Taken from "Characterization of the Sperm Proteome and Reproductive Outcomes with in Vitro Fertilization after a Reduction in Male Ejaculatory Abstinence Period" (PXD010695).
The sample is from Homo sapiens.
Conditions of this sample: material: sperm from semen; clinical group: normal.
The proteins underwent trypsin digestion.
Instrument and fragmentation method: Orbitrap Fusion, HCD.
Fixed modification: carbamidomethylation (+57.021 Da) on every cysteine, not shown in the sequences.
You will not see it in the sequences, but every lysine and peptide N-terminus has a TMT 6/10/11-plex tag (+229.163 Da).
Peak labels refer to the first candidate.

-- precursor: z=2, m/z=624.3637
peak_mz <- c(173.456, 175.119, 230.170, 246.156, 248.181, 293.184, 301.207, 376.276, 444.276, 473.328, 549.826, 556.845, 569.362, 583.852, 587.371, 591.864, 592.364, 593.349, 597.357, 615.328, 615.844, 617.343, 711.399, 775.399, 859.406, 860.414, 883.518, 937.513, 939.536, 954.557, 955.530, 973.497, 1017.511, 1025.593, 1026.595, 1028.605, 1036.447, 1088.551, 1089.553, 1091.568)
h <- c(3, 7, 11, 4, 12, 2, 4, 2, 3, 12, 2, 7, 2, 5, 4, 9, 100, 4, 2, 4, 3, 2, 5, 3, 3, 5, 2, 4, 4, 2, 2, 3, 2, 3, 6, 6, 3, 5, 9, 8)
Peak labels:
592.364,p-64^2
473.328,y2
230.170,intact tag
711.399,b5-64
587.371,y3
301.207,b1
615.844,p-17^2
775.399,b5
883.518,y6-64
376.276,y1
597.357,b4-64
569.362,y3-18
Proposed peptide: AM(+15.99)NVNPK
Certainty: fairly high
Other contenders: none
Chemical formula: C48[13C]8H96N12[15N]2O15S
Mass error: +1.5 ppm
Cleavages seen: 4 of 6
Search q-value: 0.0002
Organism: Homo sapiens
Observed mass: 1246.713 Da
Order not fixed by the main ion series: M2-V4